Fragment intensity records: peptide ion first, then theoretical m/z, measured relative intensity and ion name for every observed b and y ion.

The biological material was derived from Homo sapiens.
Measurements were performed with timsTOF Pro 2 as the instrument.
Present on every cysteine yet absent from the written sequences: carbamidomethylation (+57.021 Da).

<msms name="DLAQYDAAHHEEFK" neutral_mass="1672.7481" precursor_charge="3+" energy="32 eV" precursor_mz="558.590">
<mz>229.118 294.181 300.155 345.166 413.696 423.224 428.214 449.214 484.733 542.246 552.266 623.778 687.807 689.325 706.304 723.326 826.384 848.378 897.421 968.458 1083.485 1246.549</mz>
<height>36 35 47 66 51 23 36 30 44 85 68 100 70 25 48 68 41 32 46 39 37 52</height>
<label>"b2" "y2" "b3" "y5++" "y6++" "y3" "b4" "y7++" "y8++" "y9++" "y4" "y10++" "y11++" "y5" "b6" "y12++" "y6" "b8" "y7" "y8" "y9" "y10"</label>
</msms>

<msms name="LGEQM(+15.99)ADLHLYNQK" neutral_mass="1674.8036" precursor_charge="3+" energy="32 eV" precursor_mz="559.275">
<mz>300.155 333.184 389.214 401.714 458.256 551.288 552.278 624.806 665.362 688.835 753.356 761.313 781.867 802.421 1011.456 1030.532 1101.569 1376.663</mz>
<height>65 60 100 79 51 41 68 82 22 49 57 43 55 20 17 33 37 7</height>
<label>"b3" "y5++" "y3" "y6++" "y7++" "y9++" "y4" "y10++" "y5" "y11++" "y12++" "b7" "y13++" "y6" "b9" "y8" "y9" "y11"</label>
</msms>

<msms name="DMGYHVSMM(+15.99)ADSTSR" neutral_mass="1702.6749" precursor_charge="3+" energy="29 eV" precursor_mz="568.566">
<mz>247.075 304.096 363.199 392.169 450.231 534.701 565.258 570.220 604.218 619.269 636.295 671.249 700.800 703.287 721.773 729.311 783.330 790.319 794.831 914.371 921.359 1001.403 1068.395 1100.471 1139.432</mz>
<height>48 49 61 52 62 48 100 42 30 44 79 48 36 14 50 60 36 46 39 18 62 19 5 45 19</height>
<label>"b2" "b3" "y3" "y7++" "y4" "b9++" "y5" "b10++" "b5" "y11++" "y6" "b12++" "y12++" "b6" "b13++" "y13++" "y7" "b7" "y14++" "y8" "b8" "y9" "b9" "y10" "b10"</label>
</msms>

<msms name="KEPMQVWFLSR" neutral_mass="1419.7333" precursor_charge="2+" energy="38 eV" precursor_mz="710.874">
<mz>486.238 522.303 614.297 708.383 713.365 807.451 935.510 1046.513 1066.550 1159.597 1163.603 1292.646</mz>
<height>11 31 11 14 10 27 49 22 52 26 100 29</height>
<label>"b4" "y4" "b5" "y5" "b6" "y6" "y7" "b8" "y8" "b9" "y9" "y10"</label>
</msms>

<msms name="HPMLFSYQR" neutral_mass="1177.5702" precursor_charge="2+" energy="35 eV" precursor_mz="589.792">
<mz>479.243 553.273 626.312 700.341 813.425 876.407 944.466 1004.466 1041.519</mz>
<height>36 32 39 100 9 45 17 39 29</height>
<label>"b4" "y4" "b5" "y5" "y6" "b7" "y7" "b8" "y8"</label>
</msms>

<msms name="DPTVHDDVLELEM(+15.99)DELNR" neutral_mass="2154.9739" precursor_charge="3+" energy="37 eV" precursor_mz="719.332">
<mz>289.162 402.246 496.738 550.262 561.259 646.315 780.316 793.351 879.384 922.393 934.417 992.468 1035.478 1121.511 1164.520</mz>
<height>87 78 70 66 82 62 83 54 100 60 9 71 74 46 12</height>
<label>"y2" "y3" "b9++" "b5" "b10++" "y5" "b7" "y6" "b8" "y7" "b16++" "b9" "y8" "b10" "y9"</label>
</msms>

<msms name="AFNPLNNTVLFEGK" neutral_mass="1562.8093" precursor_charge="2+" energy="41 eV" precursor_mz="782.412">
<mz>219.113 333.177 430.208 480.245 543.293 593.329 692.398 793.445 872.426 907.488 971.495 1021.531 1134.615 1231.647 1231.668 1345.711</mz>
<height>51 75 24 90 63 91 62 68 39 85 100 60 59 46 57 39</height>
<label>"b2" "y3" "b4" "y4" "b5" "y5" "y6" "y7" "b8" "y8" "b9" "y9" "y10" "b11" "y11" "y12"</label>
</msms>